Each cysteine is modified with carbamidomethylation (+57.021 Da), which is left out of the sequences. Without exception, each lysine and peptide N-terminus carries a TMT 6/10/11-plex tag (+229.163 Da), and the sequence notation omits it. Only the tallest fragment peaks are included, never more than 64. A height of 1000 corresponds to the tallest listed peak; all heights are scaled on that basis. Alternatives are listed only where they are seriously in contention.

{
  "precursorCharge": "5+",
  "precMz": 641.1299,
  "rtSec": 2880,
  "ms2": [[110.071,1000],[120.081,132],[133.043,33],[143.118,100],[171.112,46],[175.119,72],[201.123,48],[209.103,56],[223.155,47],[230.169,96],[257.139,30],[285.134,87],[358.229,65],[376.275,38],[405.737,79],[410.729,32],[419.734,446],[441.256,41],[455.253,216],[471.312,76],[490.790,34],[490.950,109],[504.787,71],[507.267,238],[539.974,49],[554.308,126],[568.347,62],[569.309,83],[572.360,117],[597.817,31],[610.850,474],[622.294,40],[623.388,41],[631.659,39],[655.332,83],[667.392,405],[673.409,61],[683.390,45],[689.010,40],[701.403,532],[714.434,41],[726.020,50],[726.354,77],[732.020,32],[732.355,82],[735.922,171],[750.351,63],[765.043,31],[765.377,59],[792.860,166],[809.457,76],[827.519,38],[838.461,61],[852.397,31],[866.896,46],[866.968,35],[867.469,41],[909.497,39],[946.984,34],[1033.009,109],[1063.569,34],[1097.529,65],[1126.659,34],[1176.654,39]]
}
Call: QLTEHAVEGDCDFHILKQDGQFR (confident)
Molecular formula: C134[13C]8H219N37[15N]2O43S | Calculated mass: 3200.6079 Da | Bonds covered: 20 of 22 | From protein: Alpha-2-HS-glycoprotein (Ahsg, P29699) | Protein positions: 104-126 | Taxon: Mus musculus | Order not fixed by the main ion series: G20-F22
Peaks accounted for: y1 175.119 | y4 507.267 | y5 622.294 | y6 750.351 | y7++ 554.308 | y8++ 610.850 | y9++ 667.392 | y10++ 735.922 | y10+++ 490.950 | y11++ 809.457 | y11+++ 539.974 | y12++ 866.968 | y13++ 946.984 | y13+++ 631.659 | y15++ 1033.009 | y15+++ 689.010 | y16++ 1097.529 | y16+++ 732.020 | y17+++ 765.043 | b1 358.229 | b2 471.312 | b3 572.360 | b4 701.403 | b5 838.461 | b5++ 419.734 | b6 909.497 | b6++ 455.253 | b7++ 504.787 | b8++ 569.309 | b9++ 597.817 | b10++ 655.332 | b12++ 792.860 | b4-H2O 683.390 | b5-H2O++ 410.729 | a4 673.409 | internal AV-CO 143.118 | internal AV 171.112 | internal HA 209.103 | internal FH-CO 257.139 | internal FH 285.134 | internal LKQD 714.434 | immonium H 110.071 | immonium F 120.081 | immonium C(cam) 133.043 | tag ion 230.169 | y16+++ isotope 732.355 | y17+++ isotope 765.377 | y12++ isotope 867.469

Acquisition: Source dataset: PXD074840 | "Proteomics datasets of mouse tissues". The sample material stems from Mus musculus. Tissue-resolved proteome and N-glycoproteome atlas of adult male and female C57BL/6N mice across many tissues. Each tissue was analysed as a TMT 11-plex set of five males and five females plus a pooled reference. Proteolytic enzyme: trypsin. Data were collected with HCD fragmentation on Orbitrap Exploris 240.